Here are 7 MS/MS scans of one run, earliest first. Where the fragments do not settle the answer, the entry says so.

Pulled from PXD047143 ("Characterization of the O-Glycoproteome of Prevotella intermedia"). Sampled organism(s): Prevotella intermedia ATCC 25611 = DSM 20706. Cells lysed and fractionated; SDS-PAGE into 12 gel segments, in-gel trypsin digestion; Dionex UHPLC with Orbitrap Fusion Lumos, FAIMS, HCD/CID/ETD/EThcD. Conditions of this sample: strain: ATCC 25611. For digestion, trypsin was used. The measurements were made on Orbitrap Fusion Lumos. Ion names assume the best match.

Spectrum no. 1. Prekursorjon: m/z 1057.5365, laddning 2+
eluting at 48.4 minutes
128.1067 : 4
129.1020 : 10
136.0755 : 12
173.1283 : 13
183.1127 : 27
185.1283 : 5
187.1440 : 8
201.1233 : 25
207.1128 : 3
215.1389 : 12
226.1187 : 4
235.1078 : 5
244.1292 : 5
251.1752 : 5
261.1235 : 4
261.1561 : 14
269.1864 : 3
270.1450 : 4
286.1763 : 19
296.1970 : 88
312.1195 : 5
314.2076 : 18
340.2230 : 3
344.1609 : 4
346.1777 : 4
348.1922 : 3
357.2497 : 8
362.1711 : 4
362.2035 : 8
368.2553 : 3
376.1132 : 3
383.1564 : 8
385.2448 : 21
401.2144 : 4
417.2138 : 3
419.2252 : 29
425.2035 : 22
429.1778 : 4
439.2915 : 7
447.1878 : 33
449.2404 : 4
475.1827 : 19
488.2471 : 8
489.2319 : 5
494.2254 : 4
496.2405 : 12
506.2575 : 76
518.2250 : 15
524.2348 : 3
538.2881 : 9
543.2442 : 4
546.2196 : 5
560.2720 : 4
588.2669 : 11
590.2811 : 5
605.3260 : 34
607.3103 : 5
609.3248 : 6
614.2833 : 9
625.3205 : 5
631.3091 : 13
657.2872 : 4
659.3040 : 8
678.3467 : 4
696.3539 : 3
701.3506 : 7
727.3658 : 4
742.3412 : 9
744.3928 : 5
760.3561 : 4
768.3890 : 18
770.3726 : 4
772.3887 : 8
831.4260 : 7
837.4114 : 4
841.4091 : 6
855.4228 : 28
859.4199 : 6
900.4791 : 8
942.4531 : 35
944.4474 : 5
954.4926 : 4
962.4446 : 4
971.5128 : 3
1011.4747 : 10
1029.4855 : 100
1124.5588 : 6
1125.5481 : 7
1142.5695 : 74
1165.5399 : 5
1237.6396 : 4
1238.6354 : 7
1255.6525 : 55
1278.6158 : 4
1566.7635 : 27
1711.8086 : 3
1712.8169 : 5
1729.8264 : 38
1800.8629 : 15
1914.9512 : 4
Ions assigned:
261.1561	y_2
362.2035	y_3
419.2252	y_4
506.2575	y_5
605.3260	y_6
768.3890	y_7
855.4228	y_8
942.4531	y_9
1029.4855	y_10
1142.5695	y_11
1255.6525	y_12
1566.7635	y_15
1729.8264	y_16
1800.8629	y_17
201.1233	b_2
314.2076	b_3
385.2448	b_4
760.3561	b_7
859.4199	b_8
129.1020	y_1-18
244.1292	y_2-17
401.2144	y_4-18
488.2471	y_5-18
489.2319	y_5-17
837.4114	y_8-18
1011.4747	y_10-18
1124.5588	y_11-18
1125.5481	y_11-17
1237.6396	y_12-18
1238.6354	y_12-17
1711.8086	y_16-18
1712.8169	y_16-17
183.1127	b_2-18
296.1970	b_3-18
742.3412	b_7-18
841.4091	b_8-18
954.4926	b_9-18
173.1283	a_2
357.2497	a_4
831.4260	a_8
185.1283	internal LA
187.1440	internal TL-28
207.1128	internal AY-28
215.1389	internal TL
235.1078	internal AY
286.1763	internal TLA
312.1195	internal D(-18.01)DV
348.1922	internal LAY
376.1132	internal YD(-18.01)D
425.2035	internal D(-18.01)DVL
449.2404	internal TLAY
475.1827	internal YD(-18.01)DV
136.0755	imm. Y
Best match: VTLAYD(-18.01)DVLLSSSYVSGTNK (prob. 45%); alternatively VTLAYDD(-18.01)VLLSSSYVSGTNK (prob. 45%)
The fragments leave the site open.

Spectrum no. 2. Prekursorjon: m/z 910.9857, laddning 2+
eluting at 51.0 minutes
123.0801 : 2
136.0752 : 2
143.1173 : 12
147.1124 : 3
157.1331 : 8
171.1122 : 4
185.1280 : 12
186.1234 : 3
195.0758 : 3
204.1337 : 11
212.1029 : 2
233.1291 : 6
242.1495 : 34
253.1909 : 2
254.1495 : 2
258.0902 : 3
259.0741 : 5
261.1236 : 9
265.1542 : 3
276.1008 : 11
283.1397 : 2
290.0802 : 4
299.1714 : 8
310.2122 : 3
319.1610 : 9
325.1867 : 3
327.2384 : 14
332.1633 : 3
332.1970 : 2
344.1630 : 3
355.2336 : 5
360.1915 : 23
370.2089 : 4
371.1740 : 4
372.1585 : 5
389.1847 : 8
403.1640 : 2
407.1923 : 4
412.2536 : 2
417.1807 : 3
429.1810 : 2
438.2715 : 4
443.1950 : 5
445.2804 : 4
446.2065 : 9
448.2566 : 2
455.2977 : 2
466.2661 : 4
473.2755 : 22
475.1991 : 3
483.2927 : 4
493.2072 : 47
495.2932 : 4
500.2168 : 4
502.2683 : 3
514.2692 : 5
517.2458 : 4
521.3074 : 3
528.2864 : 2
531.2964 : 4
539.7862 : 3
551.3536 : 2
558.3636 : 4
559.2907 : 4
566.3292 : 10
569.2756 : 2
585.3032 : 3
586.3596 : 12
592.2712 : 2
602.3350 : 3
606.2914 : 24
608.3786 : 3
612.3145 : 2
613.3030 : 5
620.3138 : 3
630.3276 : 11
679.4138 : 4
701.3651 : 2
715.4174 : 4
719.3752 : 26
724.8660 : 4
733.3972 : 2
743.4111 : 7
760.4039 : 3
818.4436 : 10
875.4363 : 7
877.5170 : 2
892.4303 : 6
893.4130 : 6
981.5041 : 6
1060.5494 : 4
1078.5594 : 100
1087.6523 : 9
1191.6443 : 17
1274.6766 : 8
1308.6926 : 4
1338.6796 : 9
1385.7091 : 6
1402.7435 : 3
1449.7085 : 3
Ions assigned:
147.1124	y_1
204.1337	y_2
319.1610	y_3
493.2072	y_4
606.2914	y_5
719.3752	y_6
818.4436	y_7
981.5041	y_8
1078.5594	y_9
539.7862	y_9^2+
1191.6443	y_10
1338.6796	y_11
185.1280	b_2
242.1495	b_3
355.2336	b_4
483.2927	b_5
630.3276	b_6
743.4111	b_7
186.1234	y_2-18
475.1991	y_4-18
701.3651	y_6-18
1060.5494	y_9-18
1274.6766	y_11-64
1402.7435	y_12-64
1449.7085	y_12-17
724.8660	y_12-18^2+
466.2661	b_5-17
566.3292	b_6-64
612.3145	b_6-18
613.3030	b_6-17
679.4138	b_7-64
157.1331	a_2
327.2384	a_4
455.2977	a_5
602.3350	a_6
715.4174	a_7
143.1173	internal LG-28
171.1122	internal LG
233.1291	internal PY-28
261.1236	internal PY
276.1008	internal QM(+15.99)
290.0802	internal C(+71.04)D
299.1714	internal GIQ
360.1915	internal PYV
389.1847	internal IQM(+15.99)
403.1640	internal IC(+71.04)D
412.2536	internal LGIQ
446.2065	internal GIQM(+15.99)
473.2755	internal IPYV
502.2683	internal IQM(+15.99)I
586.3596	internal PYVLI
760.4039	internal PYVLIC(+71.04)
136.0752	imm. Y
Best match: ALGIQM(+15.99)IPYVLIC(+71.04)DGK (prob. 90%)
Share of listed intensity explained: 77%

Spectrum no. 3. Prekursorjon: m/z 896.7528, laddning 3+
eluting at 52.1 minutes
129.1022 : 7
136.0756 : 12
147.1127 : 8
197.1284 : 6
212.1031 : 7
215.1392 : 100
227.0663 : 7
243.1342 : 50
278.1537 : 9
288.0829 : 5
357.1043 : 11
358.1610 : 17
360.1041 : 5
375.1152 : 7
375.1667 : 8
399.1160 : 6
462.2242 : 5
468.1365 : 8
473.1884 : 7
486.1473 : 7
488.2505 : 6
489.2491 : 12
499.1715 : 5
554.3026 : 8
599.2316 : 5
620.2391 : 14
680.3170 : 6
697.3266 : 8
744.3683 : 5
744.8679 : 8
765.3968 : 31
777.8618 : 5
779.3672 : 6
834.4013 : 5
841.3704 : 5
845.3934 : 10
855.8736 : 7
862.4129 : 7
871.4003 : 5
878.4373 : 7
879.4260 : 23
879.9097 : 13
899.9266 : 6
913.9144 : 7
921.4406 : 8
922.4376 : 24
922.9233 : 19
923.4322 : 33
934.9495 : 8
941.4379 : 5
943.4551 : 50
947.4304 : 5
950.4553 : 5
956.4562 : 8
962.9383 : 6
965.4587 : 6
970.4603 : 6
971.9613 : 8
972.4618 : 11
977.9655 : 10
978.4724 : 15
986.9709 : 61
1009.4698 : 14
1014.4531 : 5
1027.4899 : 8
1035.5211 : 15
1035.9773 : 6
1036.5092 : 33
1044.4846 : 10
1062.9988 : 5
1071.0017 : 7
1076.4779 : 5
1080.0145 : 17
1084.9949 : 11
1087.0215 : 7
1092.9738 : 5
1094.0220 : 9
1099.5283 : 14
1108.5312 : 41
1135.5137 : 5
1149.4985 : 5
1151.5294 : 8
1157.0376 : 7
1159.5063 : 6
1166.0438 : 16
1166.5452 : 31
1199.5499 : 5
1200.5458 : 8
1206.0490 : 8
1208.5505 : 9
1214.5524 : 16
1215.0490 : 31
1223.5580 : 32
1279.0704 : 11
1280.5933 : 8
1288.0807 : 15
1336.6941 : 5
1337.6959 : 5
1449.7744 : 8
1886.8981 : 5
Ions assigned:
147.1127	y_1
278.1537	y_2
554.3026	y_4
765.3968	y_6
879.4260	y_7
1035.5211	y_9
1336.6941	y_12
1449.7744	y_13
845.3934	y_15^2+
943.4551	y_17^2+
986.9709	y_18^2+
1036.5092	y_19^2+
1080.0145	y_20^2+
1108.5312	y_21^2+
1166.0438	y_22^2+
1223.5580	y_23^2+
1288.0807	y_24^2+
243.1342	b_2
358.1610	b_3
473.1884	b_4
129.1022	y_1-18
862.4129	y_7-17
934.9495	y_17-17^2+
977.9655	y_18-18^2+
978.4724	y_18-17^2+
1027.4899	y_19-18^2+
1071.0017	y_20-18^2+
1099.5283	y_21-18^2+
1157.0376	y_22-18^2+
1214.5524	y_23-18^2+
1215.0490	y_23-17^2+
1279.0704	y_24-18^2+
599.2316	b_6-18
215.1392	a_2
197.1284	internal PV
212.1031	internal NP
288.0829	internal DDG
360.1041	internal EDD
375.1152	internal DDGS
375.1667	internal PNY
488.2505	internal PNYL
136.0756	imm. Y
1166.5452	y_22^2+ M+1
1337.6959	y_12 M+1
Best match: IEDDGSVSPVSDISTLGVNPNYLMK plus a potassium ion in place of a proton (+37.956 Da), site not determined (prob. 90%)

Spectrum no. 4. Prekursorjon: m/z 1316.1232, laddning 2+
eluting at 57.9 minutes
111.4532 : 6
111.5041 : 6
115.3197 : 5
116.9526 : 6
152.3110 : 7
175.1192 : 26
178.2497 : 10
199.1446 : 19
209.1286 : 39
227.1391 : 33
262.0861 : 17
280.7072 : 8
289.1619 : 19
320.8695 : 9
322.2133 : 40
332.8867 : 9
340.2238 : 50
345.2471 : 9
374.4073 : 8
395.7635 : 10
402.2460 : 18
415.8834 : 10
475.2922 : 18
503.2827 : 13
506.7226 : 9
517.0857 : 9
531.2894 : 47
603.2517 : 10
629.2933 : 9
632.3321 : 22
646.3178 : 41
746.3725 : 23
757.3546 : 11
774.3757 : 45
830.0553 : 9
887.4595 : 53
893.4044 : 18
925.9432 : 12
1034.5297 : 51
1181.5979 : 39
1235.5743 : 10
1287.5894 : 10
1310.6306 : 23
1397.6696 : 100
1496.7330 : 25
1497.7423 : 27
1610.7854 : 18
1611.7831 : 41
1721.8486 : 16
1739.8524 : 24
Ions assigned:
175.1192	y_1
289.1619	y_2
402.2460	y_3
531.2894	y_4
646.3178	y_5
774.3757	y_6
887.4595	y_7
1034.5297	y_8
1181.5979	y_9
1310.6306	y_10
1397.6696	y_11
1496.7330	y_12
1610.7854	y_13
227.1391	b_2
340.2238	b_3
503.2827	b_4
632.3321	b_5
746.3725	b_6
893.4044	b_7
629.2933	y_5-17
757.3546	y_6-17
209.1286	b_2-18
322.2133	b_3-18
199.1446	a_2
475.2922	a_4
262.0861	internal NM(+15.99)
1497.7423	y_12 M+1
Best match: (+26.02)-LSLYENM(+15.99)QNVSEFFLQDELNR (prob. 90%)
Share of listed intensity explained: 77%

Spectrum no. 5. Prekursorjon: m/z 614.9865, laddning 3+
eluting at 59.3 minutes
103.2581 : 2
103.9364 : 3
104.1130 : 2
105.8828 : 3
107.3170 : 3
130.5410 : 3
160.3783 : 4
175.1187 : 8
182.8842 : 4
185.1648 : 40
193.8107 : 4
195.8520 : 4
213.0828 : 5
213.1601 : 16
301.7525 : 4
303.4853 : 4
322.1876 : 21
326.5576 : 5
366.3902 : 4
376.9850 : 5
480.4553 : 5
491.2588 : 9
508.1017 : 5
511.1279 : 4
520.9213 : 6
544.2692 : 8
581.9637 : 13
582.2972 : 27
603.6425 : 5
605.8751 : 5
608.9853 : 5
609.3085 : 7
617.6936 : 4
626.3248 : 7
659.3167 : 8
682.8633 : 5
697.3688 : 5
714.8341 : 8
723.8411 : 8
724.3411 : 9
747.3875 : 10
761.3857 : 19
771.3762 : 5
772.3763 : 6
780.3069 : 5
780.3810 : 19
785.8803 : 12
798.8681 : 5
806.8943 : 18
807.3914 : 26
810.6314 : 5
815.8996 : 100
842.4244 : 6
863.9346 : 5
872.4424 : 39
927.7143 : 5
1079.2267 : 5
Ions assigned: -
Best match: none found

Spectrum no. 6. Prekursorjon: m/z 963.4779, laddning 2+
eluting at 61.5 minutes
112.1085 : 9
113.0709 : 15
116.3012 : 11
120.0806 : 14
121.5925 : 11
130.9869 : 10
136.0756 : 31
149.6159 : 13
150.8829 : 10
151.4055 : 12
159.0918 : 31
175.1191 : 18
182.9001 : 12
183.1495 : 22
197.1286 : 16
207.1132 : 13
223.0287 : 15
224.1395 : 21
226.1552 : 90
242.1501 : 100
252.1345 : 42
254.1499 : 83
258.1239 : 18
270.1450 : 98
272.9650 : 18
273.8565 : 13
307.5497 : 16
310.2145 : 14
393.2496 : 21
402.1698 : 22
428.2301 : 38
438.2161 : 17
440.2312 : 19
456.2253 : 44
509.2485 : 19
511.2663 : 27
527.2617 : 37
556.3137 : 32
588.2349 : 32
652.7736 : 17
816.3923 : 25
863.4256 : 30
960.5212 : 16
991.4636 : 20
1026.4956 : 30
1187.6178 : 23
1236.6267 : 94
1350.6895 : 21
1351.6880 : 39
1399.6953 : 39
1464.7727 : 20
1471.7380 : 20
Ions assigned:
393.2496	y_3
556.3137	y_4
863.4256	y_7
1026.4956	y_8
1236.6267	y_10
1399.6953	y_11
270.1450	b_2
456.2253	b_3
527.2617	b_4
252.1345	b_2-18
438.2161	b_3-18
509.2485	b_4-18
242.1501	a_2
428.2301	a_3
258.1239	internal WA
120.0806	imm. F
136.0756	imm. Y
159.0918	imm. W
Best match: (+42.01)-NLWAYPLYGSYYFVK (prob. 75%); alternatively anything else (prob. 25%)

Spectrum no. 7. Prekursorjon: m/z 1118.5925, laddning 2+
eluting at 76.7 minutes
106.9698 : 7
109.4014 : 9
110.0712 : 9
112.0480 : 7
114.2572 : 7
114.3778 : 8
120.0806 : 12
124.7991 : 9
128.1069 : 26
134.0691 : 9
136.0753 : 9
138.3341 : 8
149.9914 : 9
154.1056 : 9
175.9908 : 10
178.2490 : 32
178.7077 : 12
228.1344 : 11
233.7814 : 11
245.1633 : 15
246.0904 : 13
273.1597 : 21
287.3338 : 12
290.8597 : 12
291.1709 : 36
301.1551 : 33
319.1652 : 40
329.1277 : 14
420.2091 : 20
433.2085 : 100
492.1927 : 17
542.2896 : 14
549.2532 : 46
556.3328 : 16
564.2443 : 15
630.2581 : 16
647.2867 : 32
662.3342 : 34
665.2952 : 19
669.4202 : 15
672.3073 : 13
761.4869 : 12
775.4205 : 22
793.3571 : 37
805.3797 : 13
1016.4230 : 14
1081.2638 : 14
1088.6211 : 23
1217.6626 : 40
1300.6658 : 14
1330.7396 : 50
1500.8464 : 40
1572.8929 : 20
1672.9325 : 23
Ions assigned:
420.2091	y_4
549.2532	y_5
662.3342	y_6
775.4205	y_7
1088.6211	y_10
1217.6626	y_11
1330.7396	y_12
1500.8464	y_14
1672.9325	y_16
319.1652	b_2
433.2085	b_3
564.2443	b_4
665.2952	b_5
793.3571	b_7
301.1551	b_2-18
647.2867	b_5-18
128.1069	a_1
291.1709	a_2
246.0904	internal NM
136.0753	imm. Y
Best match: (+42.01)-LYNMTAGIIESLLLIEDASK (prob. 45%); alternatively (+42.01)-LYNMTAGIIESLLLLEDASK (prob. 45%)
I/L variants: identical fragment masses.